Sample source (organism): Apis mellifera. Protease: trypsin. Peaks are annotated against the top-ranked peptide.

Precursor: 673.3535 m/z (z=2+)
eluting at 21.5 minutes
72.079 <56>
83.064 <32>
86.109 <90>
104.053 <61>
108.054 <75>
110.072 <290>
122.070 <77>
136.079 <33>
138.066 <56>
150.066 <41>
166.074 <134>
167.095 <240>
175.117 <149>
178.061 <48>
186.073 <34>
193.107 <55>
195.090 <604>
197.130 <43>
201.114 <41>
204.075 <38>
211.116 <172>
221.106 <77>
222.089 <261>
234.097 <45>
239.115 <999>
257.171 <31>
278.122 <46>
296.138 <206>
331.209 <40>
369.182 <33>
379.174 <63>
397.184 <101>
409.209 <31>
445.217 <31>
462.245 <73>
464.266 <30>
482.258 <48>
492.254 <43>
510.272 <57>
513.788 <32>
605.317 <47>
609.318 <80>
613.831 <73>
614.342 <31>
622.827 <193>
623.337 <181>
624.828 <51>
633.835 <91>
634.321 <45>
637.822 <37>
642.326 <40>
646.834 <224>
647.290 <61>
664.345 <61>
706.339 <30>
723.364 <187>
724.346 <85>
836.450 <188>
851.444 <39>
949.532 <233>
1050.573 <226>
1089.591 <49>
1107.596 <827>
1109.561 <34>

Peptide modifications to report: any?
The answer is no.

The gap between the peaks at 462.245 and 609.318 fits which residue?
A difference of 147.073 is observed; it matches phenylalanine (F), residue mass 147.068.

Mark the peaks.
y1 +R (175.117), y3 +GV (331.209), y4 +M (462.245), y5 +F (609.318), y6 +N (723.364), y7 +L (836.450), y8 +L (949.532), y9 +T (1050.573), y10 +G (1107.596), y11++ +H (622.827), b2 +TH (239.115), b3 +G (296.138), b4 +T (397.184), b5 +L (510.272), b6 +L (623.337), y4-NH3 (445.217), y6-NH3 (706.339), y10-H2O (1089.591), y11-H2O++ (613.831), b2-H2O (221.106), b3-H2O (278.122), b4-H2O (379.174), b5-H2O (492.254), a2 (211.116), a4 (369.182), p-H2O++ (664.345), internal HG-CO (167.095), internal HG (195.090), immonium V (72.079), immonium M (104.053), immonium H (110.072), y11-H2O++ M+1 (614.342)

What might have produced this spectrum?
  THGTLLNFMGVR	0.99

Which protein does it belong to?
Amine oxidase (LOC725007, A0A7M7IS24), residues 136 to 147.

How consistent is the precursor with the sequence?
Referenced to the computed m/z of 673.3559, the error is -3.6 ppm.

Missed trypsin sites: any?
No, none.